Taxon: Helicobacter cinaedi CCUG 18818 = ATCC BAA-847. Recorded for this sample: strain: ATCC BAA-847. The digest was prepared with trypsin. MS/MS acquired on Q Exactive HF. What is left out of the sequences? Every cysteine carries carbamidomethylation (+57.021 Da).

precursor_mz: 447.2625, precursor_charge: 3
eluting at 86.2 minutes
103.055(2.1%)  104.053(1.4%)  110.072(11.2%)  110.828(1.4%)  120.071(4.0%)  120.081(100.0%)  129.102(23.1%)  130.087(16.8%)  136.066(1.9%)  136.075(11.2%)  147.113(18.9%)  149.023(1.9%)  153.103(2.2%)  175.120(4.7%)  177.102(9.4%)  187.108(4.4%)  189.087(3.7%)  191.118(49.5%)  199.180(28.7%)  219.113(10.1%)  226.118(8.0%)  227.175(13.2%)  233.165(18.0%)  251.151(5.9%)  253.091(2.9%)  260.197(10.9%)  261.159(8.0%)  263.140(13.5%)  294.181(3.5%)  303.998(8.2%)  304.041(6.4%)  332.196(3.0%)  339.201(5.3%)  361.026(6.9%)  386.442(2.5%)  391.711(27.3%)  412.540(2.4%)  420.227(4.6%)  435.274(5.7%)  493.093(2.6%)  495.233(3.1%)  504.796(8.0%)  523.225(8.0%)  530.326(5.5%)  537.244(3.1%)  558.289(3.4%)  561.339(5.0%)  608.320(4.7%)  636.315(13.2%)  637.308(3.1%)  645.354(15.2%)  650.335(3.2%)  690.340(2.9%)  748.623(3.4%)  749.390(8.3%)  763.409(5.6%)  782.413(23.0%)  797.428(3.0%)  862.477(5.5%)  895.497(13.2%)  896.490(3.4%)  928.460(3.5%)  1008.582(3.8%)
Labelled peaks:
imm(F)	120.081
a2+	191.118
int IL-CO	199.180
y7++	391.711
y1-H2O+	129.102
y7+	782.413
y1+	147.113
int FI-CO	233.165
y1-NH3+	130.087
y6+	645.354
y8+	895.497
int IL	227.175
imm(H)	110.072
y2+	260.197
b2+	219.113
y9++	504.796
int FI	261.159
int LH	251.151
y5+	530.326
y10++	561.339
y9+	1008.582
b3+	332.196
int HD	253.091
Match: AFILLHDNGVIK
How sure: firm
Modified residues: none
Elemental formula: C63H102N16O16
Calculated monoisotopic mass: 1338.7660 Da
Share of listed intensity explained: 68%
From protein: Lipoprotein (HCBAA847_2157, A0AAI8QI34)
Species: Helicobacter cinaedi
Order not shown by the fragments: A1-F2, N8-V10